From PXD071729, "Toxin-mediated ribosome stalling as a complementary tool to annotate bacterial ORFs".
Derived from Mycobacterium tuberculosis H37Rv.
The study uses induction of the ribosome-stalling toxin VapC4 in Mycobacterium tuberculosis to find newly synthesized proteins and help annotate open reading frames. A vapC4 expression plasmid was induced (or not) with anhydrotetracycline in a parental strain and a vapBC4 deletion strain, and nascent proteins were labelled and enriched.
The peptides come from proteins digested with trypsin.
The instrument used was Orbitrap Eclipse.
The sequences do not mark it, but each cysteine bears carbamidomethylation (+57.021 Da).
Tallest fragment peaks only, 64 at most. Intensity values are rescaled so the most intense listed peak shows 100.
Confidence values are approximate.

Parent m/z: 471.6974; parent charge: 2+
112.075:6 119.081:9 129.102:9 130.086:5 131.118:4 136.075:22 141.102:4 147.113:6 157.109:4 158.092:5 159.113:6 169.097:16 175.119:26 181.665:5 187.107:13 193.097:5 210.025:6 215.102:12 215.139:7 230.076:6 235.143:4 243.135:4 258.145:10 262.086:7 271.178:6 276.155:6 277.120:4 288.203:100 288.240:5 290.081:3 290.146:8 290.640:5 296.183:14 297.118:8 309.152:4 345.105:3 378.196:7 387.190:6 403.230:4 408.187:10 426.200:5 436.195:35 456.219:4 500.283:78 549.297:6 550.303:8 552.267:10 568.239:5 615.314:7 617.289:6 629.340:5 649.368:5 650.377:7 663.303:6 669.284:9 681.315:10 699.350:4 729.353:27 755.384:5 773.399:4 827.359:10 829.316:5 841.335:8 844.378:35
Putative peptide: TCEFEEK
Chance of being right: 90%
Next best: nothing close
Modifications: only the fixed ones | Formula: C39H59N9O16S | Calculated monoisotopic mass: 941.3800 Da | Precursor mass error: +0.2 ppm | Species: Mycobacterium tuberculosis
Peak annotations:
112.075 6 ?
119.081 9 ?
129.102 9 y1-H2O
130.086 5 y1-NH3
131.118 4 ?
136.075 22 ?
141.102 4 ?
147.113 6 y1
157.109 4 ?
158.092 5 ?
159.113 6 ?
169.097 16 ?
175.119 26 ?
181.665 5 ?
187.107 13 ?
193.097 5 ?
210.025 6 ?
215.102 12 ?
215.139 7 ?
230.076 6 ?
235.143 4 ?
243.135 4 ?
258.145 10 y2-H2O
262.086 7 b2
271.178 6 ?
276.155 6 y2
277.120 4 ?
288.203 100 ?
288.240 5 ?
290.081 3 ?
290.146 8 ?
290.640 5 ?
296.183 14 ?
297.118 8 ?
309.152 4 ?
345.105 3 ?
378.196 7 ?
387.190 6 y3-H2O
403.230 4 ?
408.187 10 ?
426.200 5 ?
436.195 35 ?
456.219 4 ?
500.283 78 ?
549.297 6 ?
550.303 8 ?
552.267 10 y4
568.239 5 ?
615.314 7 ?
617.289 6 ?
629.340 5 ?
649.368 5 ?
650.377 7 ?
663.303 6 y5-H2O
669.284 9 ?
681.315 10 y5
699.350 4 ?
729.353 27 ?
755.384 5 ?
773.399 4 ?
827.359 10 ?
829.316 5 ?
841.335 8 y6
844.378 35 ?
Another precursor seems to contribute: VDNDPDIR, 2+, precursor 472.23. Ions: 175.119 y1; 215.102 b2; 288.203 y2; 403.230 y3; 500.283 y4; 615.314 y5; 729.353 y6; 844.378 y7